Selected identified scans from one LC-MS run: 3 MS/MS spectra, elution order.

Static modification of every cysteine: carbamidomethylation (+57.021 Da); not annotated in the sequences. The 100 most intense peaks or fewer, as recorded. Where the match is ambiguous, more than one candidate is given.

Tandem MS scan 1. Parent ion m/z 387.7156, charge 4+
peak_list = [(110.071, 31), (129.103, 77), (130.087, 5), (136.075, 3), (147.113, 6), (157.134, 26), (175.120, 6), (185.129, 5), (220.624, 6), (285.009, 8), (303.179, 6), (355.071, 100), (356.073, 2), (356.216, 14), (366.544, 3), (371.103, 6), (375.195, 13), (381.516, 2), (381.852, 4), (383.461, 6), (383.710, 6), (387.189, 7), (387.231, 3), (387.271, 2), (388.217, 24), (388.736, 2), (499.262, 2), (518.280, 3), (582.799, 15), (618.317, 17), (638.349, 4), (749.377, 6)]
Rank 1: KALAEASKHTAHGAR, 0.99
Identified fragments:
110.071	Imm-H
175.120	y1
220.624	y4²⁺
303.179	y3
375.195	y7²⁺
383.461	parent-NH3⁴⁺
383.710	parent-NH3⁴⁺+i
518.280	y10²⁺
582.799	y11²⁺
618.317	y12²⁺
749.377	y7

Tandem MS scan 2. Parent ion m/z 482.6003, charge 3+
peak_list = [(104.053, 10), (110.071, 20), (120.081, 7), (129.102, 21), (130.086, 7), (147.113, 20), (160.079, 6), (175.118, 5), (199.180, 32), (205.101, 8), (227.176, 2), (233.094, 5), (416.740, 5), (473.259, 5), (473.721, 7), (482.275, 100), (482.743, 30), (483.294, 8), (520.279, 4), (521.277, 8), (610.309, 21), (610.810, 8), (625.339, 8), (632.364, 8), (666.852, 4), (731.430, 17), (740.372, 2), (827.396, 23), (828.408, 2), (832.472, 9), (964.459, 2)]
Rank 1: LLAALHSDAPQGPR, 0.99
Identified fragments:
110.071	Imm-H
175.118	y1
199.180	a2
227.176	b2
473.721	y9-H2O²⁺
610.309	y12²⁺
610.810	y12²⁺+i
625.339	y6
666.852	y13²⁺
740.372	y7
827.396	y8
964.459	y9

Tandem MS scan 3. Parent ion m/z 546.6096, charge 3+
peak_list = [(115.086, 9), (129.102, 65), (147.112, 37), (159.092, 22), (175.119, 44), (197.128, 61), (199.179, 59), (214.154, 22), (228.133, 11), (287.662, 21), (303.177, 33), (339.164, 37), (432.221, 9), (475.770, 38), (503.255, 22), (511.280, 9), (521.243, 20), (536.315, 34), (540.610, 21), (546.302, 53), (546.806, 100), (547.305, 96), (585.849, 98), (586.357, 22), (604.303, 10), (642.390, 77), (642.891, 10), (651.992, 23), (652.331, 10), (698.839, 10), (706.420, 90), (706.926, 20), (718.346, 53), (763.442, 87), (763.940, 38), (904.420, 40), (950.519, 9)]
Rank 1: QLNIQHWNTAEGAR, 0.99
Identified fragments:
159.092	Imm-W
175.119	y1
214.154	a2
303.177	y3
339.164	b3-NH3
432.221	y4
503.255	y5
521.243	y9²⁺
540.610	parent-H2O³⁺
604.303	y6
698.839	y12²⁺
718.346	y7
904.420	y8

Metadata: Sample from Pseudomonas putida KT2440. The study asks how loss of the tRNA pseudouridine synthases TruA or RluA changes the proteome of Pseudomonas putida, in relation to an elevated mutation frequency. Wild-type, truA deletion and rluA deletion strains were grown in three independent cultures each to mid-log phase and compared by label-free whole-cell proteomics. Experimental condition: strain: PaW85 (KT2440 isogenic); material: whole cells; genotype: wild type; medium: M9 glucose + casamino acids; time: mid-log phase. Digestion of the proteins employed trypsin. The measurements were made on LTQ Orbitrap XL.